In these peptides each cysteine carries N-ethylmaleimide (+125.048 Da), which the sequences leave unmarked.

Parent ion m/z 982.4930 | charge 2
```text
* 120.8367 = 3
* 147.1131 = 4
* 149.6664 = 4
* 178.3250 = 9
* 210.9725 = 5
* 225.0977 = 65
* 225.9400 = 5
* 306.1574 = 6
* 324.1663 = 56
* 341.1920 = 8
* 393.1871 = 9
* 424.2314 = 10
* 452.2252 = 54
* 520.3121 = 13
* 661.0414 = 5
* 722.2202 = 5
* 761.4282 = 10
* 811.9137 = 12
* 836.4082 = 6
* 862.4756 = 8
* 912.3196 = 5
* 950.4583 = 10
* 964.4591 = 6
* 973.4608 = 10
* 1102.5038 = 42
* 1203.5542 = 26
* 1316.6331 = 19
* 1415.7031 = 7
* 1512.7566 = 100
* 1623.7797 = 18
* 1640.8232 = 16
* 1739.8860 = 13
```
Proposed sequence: SHVQPVLTPEASECITK (confident, 99%)
Calculated mass: 1962.9721 Da
Precursor error: -0.3 ppm
Backbone bonds with an ion: 8 of 16
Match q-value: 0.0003
Residues the ladder does not order: S1-H2, P9-T16
Fragment matches:
```text
* 120.8367 = 3 (n/a)
* 147.1131 = 4 (y1+)
* 149.6664 = 4 (n/a)
* 178.3250 = 9 (n/a)
* 210.9725 = 5 (n/a)
* 225.0977 = 65 (b2+)
* 225.9400 = 5 (n/a)
* 306.1574 = 6 (b3-H2O+)
* 324.1663 = 56 (b3+)
* 341.1920 = 8 (n/a)
* 393.1871 = 9 (n/a)
* 424.2314 = 10 (a4+)
* 452.2252 = 54 (b4+)
* 520.3121 = 13 (n/a)
* 661.0414 = 5 (n/a)
* 722.2202 = 5 (n/a)
* 761.4282 = 10 (b7+)
* 811.9137 = 12 (y14-H2O++)
* 836.4082 = 6 (n/a)
* 862.4756 = 8 (b8+)
* 912.3196 = 5 (n/a)
* 950.4583 = 10 (n/a)
* 964.4591 = 6 (n/a)
* 973.4608 = 10 (n/a)
* 1102.5038 = 42 (y9+)
* 1203.5542 = 26 (y10+)
* 1316.6331 = 19 (y11+)
* 1415.7031 = 7 (y12+)
* 1512.7566 = 100 (y13+)
* 1623.7797 = 18 (y14-NH3+)
* 1640.8232 = 16 (y14+)
* 1739.8860 = 13 (y15+)
```

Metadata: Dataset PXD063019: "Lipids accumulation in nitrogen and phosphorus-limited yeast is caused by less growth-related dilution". Species listed for the study: Yarrowia lipolytica and Rhodotorula toruloides. The sample: strain: IFO0880; material: cells; method: label-free data-dependent acquisition, Orbitrap Fusion Lumos. Protease: trypsin. The experiment used HCD for fragmentation.